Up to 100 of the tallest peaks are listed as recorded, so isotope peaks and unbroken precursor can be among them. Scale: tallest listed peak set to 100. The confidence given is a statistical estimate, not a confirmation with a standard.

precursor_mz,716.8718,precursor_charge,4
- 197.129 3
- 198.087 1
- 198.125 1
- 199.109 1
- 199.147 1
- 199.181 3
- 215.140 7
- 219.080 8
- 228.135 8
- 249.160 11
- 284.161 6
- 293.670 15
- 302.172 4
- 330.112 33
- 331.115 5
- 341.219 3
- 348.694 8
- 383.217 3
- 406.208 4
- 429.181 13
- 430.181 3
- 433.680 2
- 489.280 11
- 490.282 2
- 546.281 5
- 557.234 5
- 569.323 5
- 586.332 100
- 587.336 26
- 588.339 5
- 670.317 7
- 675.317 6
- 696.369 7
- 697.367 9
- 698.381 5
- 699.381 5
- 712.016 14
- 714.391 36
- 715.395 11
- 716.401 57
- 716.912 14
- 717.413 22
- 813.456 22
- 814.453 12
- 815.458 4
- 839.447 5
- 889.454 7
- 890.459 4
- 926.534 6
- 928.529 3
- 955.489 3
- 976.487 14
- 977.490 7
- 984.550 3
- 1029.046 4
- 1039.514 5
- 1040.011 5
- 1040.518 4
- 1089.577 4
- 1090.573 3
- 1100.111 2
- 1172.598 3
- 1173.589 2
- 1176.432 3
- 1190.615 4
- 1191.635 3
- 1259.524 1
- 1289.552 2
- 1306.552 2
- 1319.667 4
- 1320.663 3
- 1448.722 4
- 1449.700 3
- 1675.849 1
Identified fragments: 383.217 -> y3, 546.281 -> y4, 675.317 -> y5, 889.454 -> y7, 976.487 -> y8, 1089.577 -> y9, 1190.615 -> y10, 1319.667 -> y11, 1448.722 -> y12, 1675.849 -> y14, 955.489 -> y16++, 1039.514 -> y18++, 302.172 -> b3, 1172.598 -> y10-H2O, 284.161 -> b3-H2O, 569.323 -> b6-H2O, 890.459 -> y7 isotope, 977.490 -> y8 isotope, 1040.011 -> y18++ isotope, 1040.518 -> y18++ 2nd isotope, 1090.573 -> y9 isotope, 1320.663 -> y11 isotope
ID: TSIIATISPASFNLEETLSTLEYAHR (90%)
Modifications: none
Precursor error: -0.8 ppm
Matched intensity: 16%
Backbone bonds with an ion: 13 of 25
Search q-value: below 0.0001
Protein match: Kinesin-like protein KIF11 (Kif11, Q6P9P6)
Organism: Mus musculus
Residues whose order the peaks leave open: T1-I3, I4-S8, P9-A10, S11-F12, N13-L14, T20-L21, A24-R26

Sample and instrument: Sample species: Mus musculus. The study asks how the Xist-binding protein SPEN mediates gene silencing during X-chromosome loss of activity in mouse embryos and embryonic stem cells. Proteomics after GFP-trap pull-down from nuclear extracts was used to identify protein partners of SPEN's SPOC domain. Sample conditions: material: nuclear extract; extract: GFP-trap immunoprecipitate. Proteins were proteolysed with trypsin. Measured on Q Exactive HF-X (HCD).